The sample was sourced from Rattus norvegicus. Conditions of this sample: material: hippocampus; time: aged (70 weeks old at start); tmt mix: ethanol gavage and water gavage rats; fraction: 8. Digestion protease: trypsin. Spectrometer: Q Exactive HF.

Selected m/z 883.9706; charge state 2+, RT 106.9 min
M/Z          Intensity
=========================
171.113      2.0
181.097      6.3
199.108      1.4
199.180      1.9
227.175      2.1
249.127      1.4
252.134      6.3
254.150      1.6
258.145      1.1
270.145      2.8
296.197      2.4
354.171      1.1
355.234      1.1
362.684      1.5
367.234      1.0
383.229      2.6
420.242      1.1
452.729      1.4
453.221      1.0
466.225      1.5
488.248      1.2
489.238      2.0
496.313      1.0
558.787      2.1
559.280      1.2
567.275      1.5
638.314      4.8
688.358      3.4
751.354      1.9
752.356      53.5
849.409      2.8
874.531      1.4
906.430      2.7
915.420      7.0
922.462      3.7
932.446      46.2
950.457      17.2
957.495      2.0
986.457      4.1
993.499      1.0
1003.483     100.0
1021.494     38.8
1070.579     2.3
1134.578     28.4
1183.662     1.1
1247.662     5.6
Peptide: (+304.21)-DM(+15.99)ANPTALLLSAVM, probability 99%
Modified residues: a TMTpro tag on the N-terminus and oxidation on M2; Precursor error: -0.7 ppm; Intensity explained: 90%; Bonds covered: 10 of 13; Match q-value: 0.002; Source protein: Isocitrate dehydrogenase [NAD] subunit alpha, mitochondrial (Idh3a, Q99NA5); Protein positions: 300-313; Cleavage: one end was not made by the enzyme
Assigned peaks:
249.127	y(2)
420.242	b(1)
567.275	b(2)
638.314	b(3)
752.356	b(4)
849.409	b(5)
950.457	b(6)
1021.494	b(7)
1134.578	b(8)
1247.662	b(9)
688.358	b(4)-64
932.446	b(6)-18
957.495	b(7)-64
1003.483	b(7)-18
1070.579	b(8)-64
1183.662	b(9)-64
922.462	a(6)
993.499	a(7)
171.113	int AV
181.097	int PT-18
199.108	int PT
199.180	int LL-28
227.175	int LL
252.134	int PTA-18
258.145	int SAV
270.145	int PTA
383.229	int PTAL
496.313	int PTALL